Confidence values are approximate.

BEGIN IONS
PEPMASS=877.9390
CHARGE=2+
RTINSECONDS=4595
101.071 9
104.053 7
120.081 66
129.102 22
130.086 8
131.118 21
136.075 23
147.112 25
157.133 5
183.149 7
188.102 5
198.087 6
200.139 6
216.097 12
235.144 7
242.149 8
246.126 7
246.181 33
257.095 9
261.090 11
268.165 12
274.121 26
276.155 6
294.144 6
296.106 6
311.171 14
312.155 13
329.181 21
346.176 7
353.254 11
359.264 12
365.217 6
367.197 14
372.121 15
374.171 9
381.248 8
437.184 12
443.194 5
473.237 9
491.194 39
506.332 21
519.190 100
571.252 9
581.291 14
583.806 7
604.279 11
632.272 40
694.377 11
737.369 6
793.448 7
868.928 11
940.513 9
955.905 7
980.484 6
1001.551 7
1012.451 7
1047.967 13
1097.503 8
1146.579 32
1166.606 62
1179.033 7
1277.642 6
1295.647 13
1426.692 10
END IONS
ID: QSLMEPEFVITDFAK
Reliability: almost certain, 99%
PTMs: none
Molecular formula: C80H123N17O25S
Calculated monoisotopic mass: 1753.8597 Da
Error: +2.1 ppm
Matched intensity: 42%
Cleavages seen: 10 of 14
Protein: E1 ubiquitin-activating enzyme (LOC116294644, A0A6P8HP33)
Stretches of unproven order: Q1-S2, P6-E7, T11-D12, F13-A14
Ions assigned:
101.071  a1
104.053  imm(M)
120.081  imm(F)
129.102  y1-H2O
130.086  y1-NH3
147.112  y1
188.102  a2
198.087  b2-H2O
200.139  y2-H2O
216.097  b2
311.171  b3-H2O
312.155  b3-NH3
329.181  b3
365.217  y3
374.171  internal-LME
443.194  b4-NH3
473.237  internal-PEFV
571.252  b5-H2O
581.291  y5
583.806  y10++
694.377  y6
793.448  y7
868.928  p-H2O++
940.513  y8
1166.606  y10
1277.642  y11-H2O
1295.647  y11
1426.692  y12

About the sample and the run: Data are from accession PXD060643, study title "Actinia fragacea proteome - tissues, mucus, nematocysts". Species of origin: Actinia fragacea. The sample: material: nematocysts; extract: SDT buffer protein extract, trypsin digest. For digestion, trypsin was used. The measurements were made on Q Exactive HF.